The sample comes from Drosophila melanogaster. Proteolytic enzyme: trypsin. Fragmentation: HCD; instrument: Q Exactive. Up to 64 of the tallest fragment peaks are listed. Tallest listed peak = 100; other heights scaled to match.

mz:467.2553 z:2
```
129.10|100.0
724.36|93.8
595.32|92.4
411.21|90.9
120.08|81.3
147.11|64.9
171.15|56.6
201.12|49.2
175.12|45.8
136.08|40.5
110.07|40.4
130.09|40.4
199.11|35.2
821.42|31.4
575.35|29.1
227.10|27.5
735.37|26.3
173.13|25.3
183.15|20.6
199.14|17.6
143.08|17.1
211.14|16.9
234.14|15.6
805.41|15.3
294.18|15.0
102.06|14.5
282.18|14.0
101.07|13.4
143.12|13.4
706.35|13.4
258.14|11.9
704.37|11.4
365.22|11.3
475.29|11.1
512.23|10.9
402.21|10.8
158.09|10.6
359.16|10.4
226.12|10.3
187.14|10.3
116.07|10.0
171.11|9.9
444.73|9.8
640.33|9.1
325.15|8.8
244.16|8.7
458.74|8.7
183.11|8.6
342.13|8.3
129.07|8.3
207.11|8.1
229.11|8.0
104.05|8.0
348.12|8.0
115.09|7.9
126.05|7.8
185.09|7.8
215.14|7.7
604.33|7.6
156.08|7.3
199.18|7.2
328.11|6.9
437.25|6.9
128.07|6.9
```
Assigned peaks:
  147.11 y1 +K
  294.18 y2 +F
  365.22 y3 +A
  575.35 y5 +PL
  805.41 y7 +DD
  359.16 b3 +KDD
  640.33 b6 +PLA
  129.10 y1-H2O
  130.09 y1-NH3
  226.12 b2-H2O
  227.10 b2-NH3
  342.13 b3-NH3
  458.74 prec-NH3++
  282.18 PLA internal
  328.11 DDP internal
  120.08 immonium F
Possible peptides: {"KDDPLAFK": "99%"}
Chemical formula: C43H68N10O13; Calculated mass: 932.4967 Da; Precursor error: -0.7 ppm; Cleavages seen: 5 of 7; Species: Drosophila melanogaster